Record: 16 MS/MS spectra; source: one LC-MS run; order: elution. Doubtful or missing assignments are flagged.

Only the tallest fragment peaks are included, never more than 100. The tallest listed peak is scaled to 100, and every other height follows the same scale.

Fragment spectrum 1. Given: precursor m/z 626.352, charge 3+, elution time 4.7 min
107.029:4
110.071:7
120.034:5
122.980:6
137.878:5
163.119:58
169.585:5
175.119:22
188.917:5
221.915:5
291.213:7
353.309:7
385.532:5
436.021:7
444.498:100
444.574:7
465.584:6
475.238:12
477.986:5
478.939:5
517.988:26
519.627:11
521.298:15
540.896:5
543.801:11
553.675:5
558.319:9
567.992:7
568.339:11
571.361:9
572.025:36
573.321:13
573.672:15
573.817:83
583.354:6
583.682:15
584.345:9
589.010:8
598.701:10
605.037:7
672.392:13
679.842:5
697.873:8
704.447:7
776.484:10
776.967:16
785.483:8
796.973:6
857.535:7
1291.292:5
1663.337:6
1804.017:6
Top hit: unknown

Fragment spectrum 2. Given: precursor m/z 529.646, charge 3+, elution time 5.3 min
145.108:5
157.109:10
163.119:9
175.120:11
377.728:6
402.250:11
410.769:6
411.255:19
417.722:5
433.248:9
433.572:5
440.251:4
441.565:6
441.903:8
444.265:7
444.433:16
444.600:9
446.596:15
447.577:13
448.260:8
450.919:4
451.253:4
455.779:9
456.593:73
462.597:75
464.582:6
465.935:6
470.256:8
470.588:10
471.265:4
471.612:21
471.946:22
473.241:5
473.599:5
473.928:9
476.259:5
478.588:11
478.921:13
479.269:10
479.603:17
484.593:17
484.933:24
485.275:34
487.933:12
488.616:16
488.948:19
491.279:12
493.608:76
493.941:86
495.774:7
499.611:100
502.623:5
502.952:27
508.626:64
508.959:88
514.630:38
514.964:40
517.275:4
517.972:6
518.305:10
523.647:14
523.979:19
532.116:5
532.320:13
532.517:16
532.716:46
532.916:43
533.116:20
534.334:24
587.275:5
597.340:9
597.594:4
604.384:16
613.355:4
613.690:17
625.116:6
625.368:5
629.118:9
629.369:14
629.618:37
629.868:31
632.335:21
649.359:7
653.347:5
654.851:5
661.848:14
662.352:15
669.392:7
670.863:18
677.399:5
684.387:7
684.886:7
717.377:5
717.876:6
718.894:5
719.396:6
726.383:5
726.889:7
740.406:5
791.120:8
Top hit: unassigned

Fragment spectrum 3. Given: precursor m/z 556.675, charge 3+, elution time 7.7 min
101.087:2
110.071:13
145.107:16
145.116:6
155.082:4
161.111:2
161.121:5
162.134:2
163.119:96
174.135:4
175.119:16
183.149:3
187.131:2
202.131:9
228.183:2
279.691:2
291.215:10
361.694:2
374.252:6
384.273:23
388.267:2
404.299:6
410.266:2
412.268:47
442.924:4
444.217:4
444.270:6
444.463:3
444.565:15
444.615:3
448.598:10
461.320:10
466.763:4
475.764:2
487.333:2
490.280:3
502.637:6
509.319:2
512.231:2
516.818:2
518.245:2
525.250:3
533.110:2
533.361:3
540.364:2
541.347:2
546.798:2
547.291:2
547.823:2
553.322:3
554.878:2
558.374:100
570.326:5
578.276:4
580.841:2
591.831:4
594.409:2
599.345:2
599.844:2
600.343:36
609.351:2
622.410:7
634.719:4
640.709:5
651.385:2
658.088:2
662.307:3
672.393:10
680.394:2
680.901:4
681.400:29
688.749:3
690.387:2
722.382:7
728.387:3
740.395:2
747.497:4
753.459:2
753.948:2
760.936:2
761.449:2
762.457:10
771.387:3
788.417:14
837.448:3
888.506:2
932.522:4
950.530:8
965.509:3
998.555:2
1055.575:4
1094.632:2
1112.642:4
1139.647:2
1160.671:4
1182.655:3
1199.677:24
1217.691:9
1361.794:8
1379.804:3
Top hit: no reliable match

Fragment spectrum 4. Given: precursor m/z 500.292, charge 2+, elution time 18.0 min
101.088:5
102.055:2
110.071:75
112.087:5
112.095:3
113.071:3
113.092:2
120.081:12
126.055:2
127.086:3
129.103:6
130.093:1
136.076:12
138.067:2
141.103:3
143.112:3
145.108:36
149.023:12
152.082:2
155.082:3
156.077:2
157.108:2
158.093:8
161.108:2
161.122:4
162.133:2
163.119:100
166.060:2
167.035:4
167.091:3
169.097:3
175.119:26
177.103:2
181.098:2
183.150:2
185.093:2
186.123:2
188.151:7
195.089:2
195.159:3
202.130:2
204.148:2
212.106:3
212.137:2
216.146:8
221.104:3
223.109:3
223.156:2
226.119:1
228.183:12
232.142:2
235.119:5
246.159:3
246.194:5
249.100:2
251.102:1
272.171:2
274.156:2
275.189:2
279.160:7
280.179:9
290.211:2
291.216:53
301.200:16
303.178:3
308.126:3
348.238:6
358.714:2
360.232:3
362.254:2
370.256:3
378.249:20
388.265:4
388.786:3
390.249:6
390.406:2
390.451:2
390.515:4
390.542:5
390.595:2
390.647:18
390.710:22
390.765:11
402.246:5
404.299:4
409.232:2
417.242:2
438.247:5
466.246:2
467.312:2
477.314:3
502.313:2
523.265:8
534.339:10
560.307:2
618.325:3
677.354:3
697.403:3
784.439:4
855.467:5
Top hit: [iTRAQ4plex]-ASYGVSK[iTRAQ4plex]
Certainty: probable
Protein: Heterogeneous nuclear ribonucleoprotein U (HNRNPU, Q00839)
Peak identities: 291.216 [y1]; 145.108 [cleaved tag]; 378.249 [y2]; 136.076 [imm. Y]; 534.339 [y4]; 216.146 [b1]; 523.265 [b4]; 188.151 [a1]; 438.247 [a3]; 784.439 [y6]; 697.403 [y5]; 308.126 [int(SYG)]; 303.178 [b2]; 360.232 [y2-H2O]; 477.314 [y3]; 466.246 [b3]; 275.189 [a2]

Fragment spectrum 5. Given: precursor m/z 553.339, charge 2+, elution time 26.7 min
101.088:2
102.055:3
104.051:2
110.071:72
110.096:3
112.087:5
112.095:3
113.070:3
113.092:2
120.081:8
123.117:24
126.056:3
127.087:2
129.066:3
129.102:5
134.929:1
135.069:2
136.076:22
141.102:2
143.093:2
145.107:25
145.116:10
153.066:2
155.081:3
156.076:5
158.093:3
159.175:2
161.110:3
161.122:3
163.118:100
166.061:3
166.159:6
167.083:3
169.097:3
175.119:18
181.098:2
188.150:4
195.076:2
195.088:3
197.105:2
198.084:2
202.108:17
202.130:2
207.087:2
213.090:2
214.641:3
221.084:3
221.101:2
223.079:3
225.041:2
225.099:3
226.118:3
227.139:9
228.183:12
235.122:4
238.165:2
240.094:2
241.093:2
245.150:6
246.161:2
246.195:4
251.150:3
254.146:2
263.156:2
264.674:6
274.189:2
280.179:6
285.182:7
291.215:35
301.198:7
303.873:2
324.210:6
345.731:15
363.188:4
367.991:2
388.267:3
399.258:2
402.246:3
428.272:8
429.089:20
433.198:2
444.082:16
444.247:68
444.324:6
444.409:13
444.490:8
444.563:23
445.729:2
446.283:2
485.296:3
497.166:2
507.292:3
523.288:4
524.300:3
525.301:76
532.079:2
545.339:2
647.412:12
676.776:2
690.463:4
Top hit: unidentified

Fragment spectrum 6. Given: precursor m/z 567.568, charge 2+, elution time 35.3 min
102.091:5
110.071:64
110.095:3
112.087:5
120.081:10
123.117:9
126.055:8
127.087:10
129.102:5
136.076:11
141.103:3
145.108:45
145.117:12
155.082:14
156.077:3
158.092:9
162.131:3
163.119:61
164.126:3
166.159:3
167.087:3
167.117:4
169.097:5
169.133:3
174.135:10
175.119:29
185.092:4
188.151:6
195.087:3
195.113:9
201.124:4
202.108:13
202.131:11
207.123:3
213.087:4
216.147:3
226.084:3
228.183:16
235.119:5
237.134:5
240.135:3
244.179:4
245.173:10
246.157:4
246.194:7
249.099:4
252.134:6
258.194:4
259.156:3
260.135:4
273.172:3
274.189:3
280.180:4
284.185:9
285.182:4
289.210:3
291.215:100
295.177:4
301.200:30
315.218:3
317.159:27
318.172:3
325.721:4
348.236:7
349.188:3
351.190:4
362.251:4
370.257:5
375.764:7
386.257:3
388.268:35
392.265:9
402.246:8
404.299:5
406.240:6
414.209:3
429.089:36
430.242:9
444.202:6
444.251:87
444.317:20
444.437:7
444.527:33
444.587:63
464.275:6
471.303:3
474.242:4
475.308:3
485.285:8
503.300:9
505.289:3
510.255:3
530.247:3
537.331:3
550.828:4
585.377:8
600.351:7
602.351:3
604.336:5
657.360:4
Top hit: unassigned

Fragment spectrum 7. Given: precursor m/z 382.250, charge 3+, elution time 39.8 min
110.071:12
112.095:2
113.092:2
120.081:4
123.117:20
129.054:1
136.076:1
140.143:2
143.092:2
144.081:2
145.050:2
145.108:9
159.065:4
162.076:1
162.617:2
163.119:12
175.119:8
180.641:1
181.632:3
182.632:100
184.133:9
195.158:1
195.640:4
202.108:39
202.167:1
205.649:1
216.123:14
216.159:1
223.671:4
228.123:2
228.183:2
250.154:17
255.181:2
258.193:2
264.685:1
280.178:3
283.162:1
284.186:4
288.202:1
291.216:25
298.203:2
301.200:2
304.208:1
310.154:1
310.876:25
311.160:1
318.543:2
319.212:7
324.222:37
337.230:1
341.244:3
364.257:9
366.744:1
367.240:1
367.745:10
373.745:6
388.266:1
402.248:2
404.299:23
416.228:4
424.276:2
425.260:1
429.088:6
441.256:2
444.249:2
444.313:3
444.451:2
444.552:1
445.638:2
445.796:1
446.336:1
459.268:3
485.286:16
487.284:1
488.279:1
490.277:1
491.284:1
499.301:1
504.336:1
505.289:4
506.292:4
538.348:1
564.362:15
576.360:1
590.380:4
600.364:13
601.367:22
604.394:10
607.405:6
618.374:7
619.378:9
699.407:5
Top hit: not identified

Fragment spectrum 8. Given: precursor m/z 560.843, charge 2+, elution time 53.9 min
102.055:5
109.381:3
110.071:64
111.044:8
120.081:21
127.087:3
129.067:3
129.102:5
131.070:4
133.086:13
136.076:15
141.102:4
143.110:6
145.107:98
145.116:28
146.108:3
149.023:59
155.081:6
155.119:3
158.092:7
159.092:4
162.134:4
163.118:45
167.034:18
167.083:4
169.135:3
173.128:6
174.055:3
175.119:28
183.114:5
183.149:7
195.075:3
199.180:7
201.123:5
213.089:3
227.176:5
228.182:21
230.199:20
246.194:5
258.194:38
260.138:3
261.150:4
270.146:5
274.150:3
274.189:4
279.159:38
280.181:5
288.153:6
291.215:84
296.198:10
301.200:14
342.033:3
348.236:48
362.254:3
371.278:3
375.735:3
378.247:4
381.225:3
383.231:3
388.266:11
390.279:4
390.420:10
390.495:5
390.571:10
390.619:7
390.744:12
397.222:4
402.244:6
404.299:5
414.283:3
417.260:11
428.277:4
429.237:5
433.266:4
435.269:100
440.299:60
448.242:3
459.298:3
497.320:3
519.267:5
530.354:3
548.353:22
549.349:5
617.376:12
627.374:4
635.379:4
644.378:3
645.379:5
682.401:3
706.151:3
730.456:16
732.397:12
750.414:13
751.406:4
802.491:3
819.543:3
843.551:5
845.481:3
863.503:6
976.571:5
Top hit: unknown

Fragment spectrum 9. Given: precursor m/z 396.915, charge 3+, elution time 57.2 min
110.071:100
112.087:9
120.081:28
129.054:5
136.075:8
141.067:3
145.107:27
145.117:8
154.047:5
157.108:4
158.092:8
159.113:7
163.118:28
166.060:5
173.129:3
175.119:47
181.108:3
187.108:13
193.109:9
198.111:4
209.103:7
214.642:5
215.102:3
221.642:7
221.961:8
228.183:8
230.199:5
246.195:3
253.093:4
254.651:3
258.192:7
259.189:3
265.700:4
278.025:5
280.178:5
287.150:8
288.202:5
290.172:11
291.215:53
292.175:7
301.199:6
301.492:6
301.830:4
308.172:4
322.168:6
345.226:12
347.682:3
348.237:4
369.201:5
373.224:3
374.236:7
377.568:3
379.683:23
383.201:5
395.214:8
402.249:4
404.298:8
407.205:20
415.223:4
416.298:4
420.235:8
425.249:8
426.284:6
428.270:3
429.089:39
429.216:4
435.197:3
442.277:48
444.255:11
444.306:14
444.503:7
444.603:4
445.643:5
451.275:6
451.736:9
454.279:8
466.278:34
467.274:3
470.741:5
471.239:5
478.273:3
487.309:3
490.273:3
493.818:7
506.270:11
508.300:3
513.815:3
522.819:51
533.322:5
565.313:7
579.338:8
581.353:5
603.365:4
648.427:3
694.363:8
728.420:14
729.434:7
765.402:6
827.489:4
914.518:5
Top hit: [iTRAQ4plex]-ISVFRPGLR
Certainty: probable
Protein: Single-stranded DNA-binding protein, mitochondrial (SSBP1, Q04837)
Peak identities: 442.277 [y4]; 175.119 [y1]; 466.278 [y8++]; 120.081 [imm. F]; 145.107 [cleaved tag]; 728.420 [y6-NH3]; 345.226 [b2]; 112.087 [imm. R-NH3]; 158.092 [y1-NH3]; 425.249 [y4-NH3]; 258.192 [b1]; 374.236 [b5++]; 729.434 [y6-NH3 M+1]; 221.642 [y4++]; 426.284 [b3-H2O]; 451.275 [b7++]; 288.202 [y2]; 581.353 [y5-NH3]; 914.518 [y8-NH3]; 230.199 [a1]; 827.489 [b6-NH3]; 157.108 [y1-H2O]; 416.298 [a3]; 373.224 [y6++]; 490.273 [int(SVFR)]

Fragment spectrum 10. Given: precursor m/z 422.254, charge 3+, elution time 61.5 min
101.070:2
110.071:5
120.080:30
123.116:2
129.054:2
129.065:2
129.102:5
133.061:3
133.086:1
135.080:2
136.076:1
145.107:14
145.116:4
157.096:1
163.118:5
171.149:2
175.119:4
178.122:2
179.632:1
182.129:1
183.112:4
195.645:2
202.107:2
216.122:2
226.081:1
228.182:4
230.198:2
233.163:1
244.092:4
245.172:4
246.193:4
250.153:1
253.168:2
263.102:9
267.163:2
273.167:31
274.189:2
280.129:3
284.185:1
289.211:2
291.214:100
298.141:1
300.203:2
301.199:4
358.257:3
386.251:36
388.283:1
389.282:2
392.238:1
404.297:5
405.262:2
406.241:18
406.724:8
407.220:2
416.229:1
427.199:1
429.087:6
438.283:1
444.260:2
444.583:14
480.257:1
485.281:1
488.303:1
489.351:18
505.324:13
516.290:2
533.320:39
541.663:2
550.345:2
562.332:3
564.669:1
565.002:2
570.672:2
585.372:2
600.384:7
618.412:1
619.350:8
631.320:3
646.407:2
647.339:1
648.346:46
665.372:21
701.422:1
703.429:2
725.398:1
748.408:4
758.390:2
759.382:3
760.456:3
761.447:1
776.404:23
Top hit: no peptide assigned

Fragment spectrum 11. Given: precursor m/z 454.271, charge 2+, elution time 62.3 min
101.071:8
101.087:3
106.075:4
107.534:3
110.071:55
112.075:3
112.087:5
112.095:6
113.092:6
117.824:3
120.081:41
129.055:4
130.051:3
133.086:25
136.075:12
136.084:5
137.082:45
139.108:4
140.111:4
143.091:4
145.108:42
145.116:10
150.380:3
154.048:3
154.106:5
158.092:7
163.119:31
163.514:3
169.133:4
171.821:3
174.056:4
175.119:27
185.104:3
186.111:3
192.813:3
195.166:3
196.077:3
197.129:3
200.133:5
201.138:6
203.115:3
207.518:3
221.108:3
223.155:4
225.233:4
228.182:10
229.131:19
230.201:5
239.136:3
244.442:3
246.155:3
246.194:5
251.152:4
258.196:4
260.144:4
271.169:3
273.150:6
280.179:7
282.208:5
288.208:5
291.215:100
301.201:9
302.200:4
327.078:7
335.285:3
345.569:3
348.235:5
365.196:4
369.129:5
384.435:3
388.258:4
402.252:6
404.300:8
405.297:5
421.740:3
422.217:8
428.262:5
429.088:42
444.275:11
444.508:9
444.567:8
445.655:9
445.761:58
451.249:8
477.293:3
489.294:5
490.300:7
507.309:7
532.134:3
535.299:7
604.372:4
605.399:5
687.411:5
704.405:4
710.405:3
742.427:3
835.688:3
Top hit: unknown

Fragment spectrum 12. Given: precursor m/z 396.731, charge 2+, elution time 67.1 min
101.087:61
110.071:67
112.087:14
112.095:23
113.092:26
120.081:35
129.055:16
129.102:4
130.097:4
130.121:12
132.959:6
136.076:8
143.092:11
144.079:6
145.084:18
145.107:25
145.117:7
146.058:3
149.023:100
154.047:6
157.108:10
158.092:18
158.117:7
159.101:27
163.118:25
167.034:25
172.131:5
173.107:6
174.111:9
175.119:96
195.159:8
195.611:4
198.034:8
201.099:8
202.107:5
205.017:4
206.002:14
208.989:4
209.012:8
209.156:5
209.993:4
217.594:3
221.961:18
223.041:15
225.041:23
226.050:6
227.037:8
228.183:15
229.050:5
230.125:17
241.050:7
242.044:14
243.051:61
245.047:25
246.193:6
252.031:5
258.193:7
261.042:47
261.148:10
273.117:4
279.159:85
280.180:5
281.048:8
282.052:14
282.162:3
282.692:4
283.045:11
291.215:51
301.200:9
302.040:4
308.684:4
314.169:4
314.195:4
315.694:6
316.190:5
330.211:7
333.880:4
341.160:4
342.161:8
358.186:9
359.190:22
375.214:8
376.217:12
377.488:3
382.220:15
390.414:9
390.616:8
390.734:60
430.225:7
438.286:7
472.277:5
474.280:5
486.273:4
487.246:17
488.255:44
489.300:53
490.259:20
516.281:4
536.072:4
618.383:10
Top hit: no confident match

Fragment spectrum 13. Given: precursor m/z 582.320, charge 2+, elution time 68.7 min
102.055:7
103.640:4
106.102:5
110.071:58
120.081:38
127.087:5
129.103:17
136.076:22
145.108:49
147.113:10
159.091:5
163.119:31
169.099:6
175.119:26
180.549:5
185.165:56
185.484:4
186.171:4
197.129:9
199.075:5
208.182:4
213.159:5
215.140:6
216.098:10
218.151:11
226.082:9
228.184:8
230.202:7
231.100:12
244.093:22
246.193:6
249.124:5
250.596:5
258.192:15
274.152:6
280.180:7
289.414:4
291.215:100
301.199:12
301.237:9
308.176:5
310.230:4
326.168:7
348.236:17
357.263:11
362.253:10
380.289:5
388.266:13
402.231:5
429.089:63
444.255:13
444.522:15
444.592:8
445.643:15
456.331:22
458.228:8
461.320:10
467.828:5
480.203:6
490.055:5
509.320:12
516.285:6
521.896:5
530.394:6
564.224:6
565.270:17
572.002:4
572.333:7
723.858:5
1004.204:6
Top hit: no reliable match

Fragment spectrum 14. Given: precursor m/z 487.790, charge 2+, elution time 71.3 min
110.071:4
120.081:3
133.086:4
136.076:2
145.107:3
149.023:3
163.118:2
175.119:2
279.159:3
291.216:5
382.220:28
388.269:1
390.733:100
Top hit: [Acetyl]-ASLDRVK[iTRAQ4plex]
Certainty: uncertain
Peak identities: 291.216 [y1]; 145.107 [cleaved tag]

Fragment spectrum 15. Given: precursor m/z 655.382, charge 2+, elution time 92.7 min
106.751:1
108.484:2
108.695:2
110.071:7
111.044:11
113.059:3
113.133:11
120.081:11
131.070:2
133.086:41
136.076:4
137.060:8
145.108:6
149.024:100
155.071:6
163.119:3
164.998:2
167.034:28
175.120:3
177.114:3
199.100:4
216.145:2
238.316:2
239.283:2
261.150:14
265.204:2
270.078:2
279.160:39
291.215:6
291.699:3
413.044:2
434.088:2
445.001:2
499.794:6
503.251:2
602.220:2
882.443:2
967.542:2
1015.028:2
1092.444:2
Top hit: unknown

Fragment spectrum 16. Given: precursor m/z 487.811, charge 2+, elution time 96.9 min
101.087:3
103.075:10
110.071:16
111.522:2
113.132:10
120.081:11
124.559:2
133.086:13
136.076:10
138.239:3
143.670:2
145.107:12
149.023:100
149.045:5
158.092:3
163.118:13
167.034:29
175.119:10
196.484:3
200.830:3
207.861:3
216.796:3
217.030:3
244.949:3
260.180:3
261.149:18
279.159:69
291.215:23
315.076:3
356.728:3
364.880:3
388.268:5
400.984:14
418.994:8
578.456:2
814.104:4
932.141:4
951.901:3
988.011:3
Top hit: no reliable match

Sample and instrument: The sample comes from Homo sapiens. Experimental condition: strain: HCT116; material: cells; health: colorectal cancer; itraq mix: metastatic clone (116, 117) vs non-metastatic parent clone (114, 115). The proteins were cleaved with trypsin. MS used: LTQ Orbitrap Velos.